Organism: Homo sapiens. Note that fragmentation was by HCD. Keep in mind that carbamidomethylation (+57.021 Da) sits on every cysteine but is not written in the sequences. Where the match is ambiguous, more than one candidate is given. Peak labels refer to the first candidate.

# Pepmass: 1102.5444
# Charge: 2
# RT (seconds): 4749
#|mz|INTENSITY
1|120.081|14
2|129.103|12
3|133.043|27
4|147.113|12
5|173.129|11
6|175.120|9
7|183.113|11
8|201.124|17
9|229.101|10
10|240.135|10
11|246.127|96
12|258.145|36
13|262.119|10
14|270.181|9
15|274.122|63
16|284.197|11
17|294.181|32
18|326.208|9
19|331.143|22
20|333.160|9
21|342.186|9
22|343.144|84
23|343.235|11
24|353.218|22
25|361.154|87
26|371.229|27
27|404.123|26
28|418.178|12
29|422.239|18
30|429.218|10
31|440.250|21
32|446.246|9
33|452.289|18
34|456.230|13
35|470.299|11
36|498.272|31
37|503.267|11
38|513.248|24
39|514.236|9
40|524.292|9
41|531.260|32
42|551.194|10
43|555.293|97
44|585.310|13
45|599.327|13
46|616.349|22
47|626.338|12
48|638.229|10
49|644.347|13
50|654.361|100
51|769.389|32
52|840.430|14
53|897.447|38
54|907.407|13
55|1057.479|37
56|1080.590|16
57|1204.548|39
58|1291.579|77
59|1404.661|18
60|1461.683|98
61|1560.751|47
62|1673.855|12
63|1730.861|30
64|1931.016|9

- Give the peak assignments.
  147.11,y1 +K
294.18,y2 +F
498.27,y4 +GF
555.29,y5 +G
654.36,y6 +V
769.39,y7 +D
840.43,y8 +A
897.45,y9 +G
1057.48,y10 +C
1204.55,y11 +F
1291.58,y12 +S
1404.66,y13 +L
1461.68,y14 +G
1560.75,y15 +V
1730.86,y17 +GL
274.12,b2 +CL
361.15,b3 +S
531.26,b5 +LG
644.35,b6 +L
129.10,y1-H2O
343.14,b3-H2O
456.23,b4-H2O
513.25,b5-H2O
626.34,b6-H2O
133.04,a1
246.13,a2
333.16,a3
503.27,a5
616.35,a6
173.13,internal-LS-CO
183.11,internal-LS-H2O
201.12,internal-LS
240.14,internal-SLG-H2O
258.15,internal-SLG
262.12,internal-GGF
270.18,internal-GLV
284.20,internal-LGL
371.23,internal-LSLG
404.12,internal-CGAD
120.08,imm(F)

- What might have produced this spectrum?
  CLSLGLVGLSFCGADVGGFFK, high

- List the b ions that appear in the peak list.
  b2, b3, b5 and b6.